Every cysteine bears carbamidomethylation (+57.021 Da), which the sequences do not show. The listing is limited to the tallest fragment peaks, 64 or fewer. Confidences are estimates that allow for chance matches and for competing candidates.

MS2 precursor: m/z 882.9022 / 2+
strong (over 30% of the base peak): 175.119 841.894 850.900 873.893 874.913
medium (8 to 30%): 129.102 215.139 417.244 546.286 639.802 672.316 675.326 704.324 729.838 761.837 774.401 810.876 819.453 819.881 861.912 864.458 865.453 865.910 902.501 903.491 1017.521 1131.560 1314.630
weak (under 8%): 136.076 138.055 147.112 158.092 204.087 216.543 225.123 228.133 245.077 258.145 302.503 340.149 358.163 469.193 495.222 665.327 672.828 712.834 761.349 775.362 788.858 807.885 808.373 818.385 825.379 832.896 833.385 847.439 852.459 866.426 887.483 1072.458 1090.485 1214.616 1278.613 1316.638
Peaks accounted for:
175.12,y1
417.24,y3
546.29,y4
675.33,y5
774.40,y6
902.50,y7
1017.52,y8
1131.56,y9
1278.61,y10
639.80,y10++
704.32,y11++
761.84,y12++
818.39,y13++
358.16,b3
1090.49,b9
158.09,y1-NH3
729.84,y12-CH4SO++
225.12,b2-H2O
340.15,b3-H2O
469.19,b4-H2O
1072.46,b9-H2O
215.14,a2
850.90,prec-CH4SO++
873.89,prec-H2O++
Sequence: ELDEM[+15.9949]NDKVEELER
Conf.: 99%
Chemical formula: C71H117N19O31S; Monoisotopic mass: 1763.7884 Da; Intensity explained: 51%; Cleavages seen: 12 of 13; Stretches of unproven order: L12-E13

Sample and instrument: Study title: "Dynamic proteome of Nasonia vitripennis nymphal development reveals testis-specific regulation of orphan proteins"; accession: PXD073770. Organism of origin: Nasonia vitripennis. Proteomic profiling of heads, legs and testes of Nasonia vitripennis males across four successive pupal stages (white, red-eyed white, bicolor, black nymph), with a focus on testis differentiation. Each tissue and stage was sampled as three independent pools of 64 wasps. Protease: trypsin. The instrument in this experiment was Q Exactive HF.